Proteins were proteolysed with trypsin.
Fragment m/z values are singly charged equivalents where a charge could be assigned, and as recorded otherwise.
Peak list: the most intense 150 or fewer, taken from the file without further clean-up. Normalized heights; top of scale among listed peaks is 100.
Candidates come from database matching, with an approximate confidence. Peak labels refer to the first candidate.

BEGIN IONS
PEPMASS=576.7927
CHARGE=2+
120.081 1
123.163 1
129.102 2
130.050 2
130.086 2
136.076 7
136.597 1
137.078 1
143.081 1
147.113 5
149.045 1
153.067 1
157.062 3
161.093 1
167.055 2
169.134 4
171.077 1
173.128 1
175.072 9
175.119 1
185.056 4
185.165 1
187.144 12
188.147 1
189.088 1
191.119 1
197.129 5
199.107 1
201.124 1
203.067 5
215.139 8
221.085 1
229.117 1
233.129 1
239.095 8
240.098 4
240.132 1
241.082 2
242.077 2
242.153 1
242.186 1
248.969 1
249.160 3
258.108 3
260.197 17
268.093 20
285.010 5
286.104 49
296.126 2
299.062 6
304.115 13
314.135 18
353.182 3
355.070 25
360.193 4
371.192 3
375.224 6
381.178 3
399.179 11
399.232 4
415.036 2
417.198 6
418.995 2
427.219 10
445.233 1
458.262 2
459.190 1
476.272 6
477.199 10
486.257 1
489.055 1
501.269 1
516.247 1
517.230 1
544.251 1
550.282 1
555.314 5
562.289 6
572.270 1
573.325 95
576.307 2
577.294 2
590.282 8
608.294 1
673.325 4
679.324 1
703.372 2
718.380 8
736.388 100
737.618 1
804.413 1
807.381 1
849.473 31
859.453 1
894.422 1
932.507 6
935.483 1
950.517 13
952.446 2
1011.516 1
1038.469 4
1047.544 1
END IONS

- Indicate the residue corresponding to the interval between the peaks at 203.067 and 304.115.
  The two peaks differ by 101.048; this matches threonine (T), residue mass 101.048.

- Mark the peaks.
  y_1-H2O at 129.102 | y_1-NH3 at 130.086 | imm Y at 136.076 | imm Y iso1 at 137.078 | y_1 at 147.113 | internal-ST-CO at 161.093 | internal-ST-H2O at 171.077 | a_2 at 175.072 | b_2-H2O at 185.056 | internal-TL-CO at 187.144 | internal-TL-CO iso1 at 188.147 | internal-ST at 189.088 | internal-TL-H2O at 197.129 | internal-PT at 199.107 | internal-DI-CO at 201.124 | b_2 at 203.067 | internal-TL at 215.139 | internal-DI at 229.117 | y_2-H2O at 242.186 | y_2 at 260.197 | b_3-H2O at 286.104 | internal-PTD-H2O at 296.126 | b_3 at 304.115 | internal-PTD at 314.135 | y_3 at 375.224 | b_4 at 417.198 | internal-PTDI at 427.219 | y_4-H2O at 458.262 | y_4 at 476.272 | internal-YPTD at 477.199 | y_5-H2O at 555.314 | y_5 at 573.325 | y_6-H2O at 718.380 | y_6 at 736.388 | y_7 at 849.473 | y_8-H2O at 932.507 | y_8 at 950.517

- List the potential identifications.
  DSTLYPTDIK
P(correct): 99%